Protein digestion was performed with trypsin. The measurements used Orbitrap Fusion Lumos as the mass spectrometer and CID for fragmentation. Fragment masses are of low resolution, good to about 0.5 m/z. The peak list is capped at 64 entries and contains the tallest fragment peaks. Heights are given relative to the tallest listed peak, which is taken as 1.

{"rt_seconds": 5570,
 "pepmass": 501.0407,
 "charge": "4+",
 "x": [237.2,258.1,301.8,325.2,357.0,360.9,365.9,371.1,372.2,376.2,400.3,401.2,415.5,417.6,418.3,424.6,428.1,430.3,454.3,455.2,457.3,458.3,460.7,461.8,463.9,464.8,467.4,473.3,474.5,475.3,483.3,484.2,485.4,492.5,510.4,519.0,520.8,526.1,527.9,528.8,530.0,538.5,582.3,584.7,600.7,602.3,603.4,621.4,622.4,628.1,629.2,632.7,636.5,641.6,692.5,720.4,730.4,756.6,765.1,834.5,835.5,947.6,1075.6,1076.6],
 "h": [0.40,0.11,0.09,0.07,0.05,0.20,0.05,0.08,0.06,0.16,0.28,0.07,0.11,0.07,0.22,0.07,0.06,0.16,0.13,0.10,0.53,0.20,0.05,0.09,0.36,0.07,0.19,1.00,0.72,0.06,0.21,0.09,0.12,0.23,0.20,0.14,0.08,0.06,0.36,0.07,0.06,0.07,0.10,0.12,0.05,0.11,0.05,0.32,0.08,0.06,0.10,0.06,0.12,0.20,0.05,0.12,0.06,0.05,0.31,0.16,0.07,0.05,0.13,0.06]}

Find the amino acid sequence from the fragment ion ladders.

At charge 4+, a precursor m/z of 501.0407 gives a neutral mass of 2000.134 Da.

From a start of water plus a proton (19.018), the y ions read from the C-terminal end:
y1 376.2: +357.2 = K(+229.16)
y2 473.3: +97.1 = P
y3 602.3: +129.0 = E
y4 730.4: +128.1 = Q
Subtract the last y ion from the whole peptide (MH+): 1270.7 = unidentified residues

b series, reading in from the N-terminus, initial value a proton (1.007):
b? 621.4: +620.4 = unidentified residues
b? 720.4: +99.0 = V
b? 834.5: +114.1 = N
b? 947.6: +113.1 = L/I
b? 1075.6: +128.0 = Q

Between the cleavages of b 1075.6 and y 730.4, by the precursor mass: 196.1 = a gap that may be P + V (this step gives no order)

Reading, N- to C-terminus: [620.4]VNLQ[196.1]QEPK[TMT6plex] (unresolved stretches are given as masses). Mass does not tell L from I, so L stands for either.

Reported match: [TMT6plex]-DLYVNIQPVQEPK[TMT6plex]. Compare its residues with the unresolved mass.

[TMT6plex]-DLY weighs 620.337, for the gap of 620.4.
PV weighs 196.121, for the gap of 196.1.
The whole peptide comes to 2000.135 Da, against 2000.134 measured.

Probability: 99%
Explained peaks: 376.2 [y1+ +K[TMT6plex]], 473.3 [y2+ +P], 237.2 [y2++], 602.3 [y3+ +E], 301.8 [y3++], 730.4 [y4+ +Q], 365.9 [y4++], 415.5 [y5++ +V], 463.9 [y6++ +P], 527.9 [y7++ +Q], 584.7 [y8++ +I], 641.6 [y9++ +N], 621.4 [b3+ +[TMT6plex]-DLY], 720.4 [b4+ +V], 360.9 [b4++], 834.5 [b5+ +N], 947.6 [b6+ +I], 1075.6 [b7+ +Q], 538.5 [b7++], 636.5 [b9++ +PV], 765.1 [b11++ +QE], 519.0 [y7-H2O++], 430.3 [a2+], 622.4 [b3+ M+1], 835.5 [b5+ M+1], 1076.6 [b7+ M+1]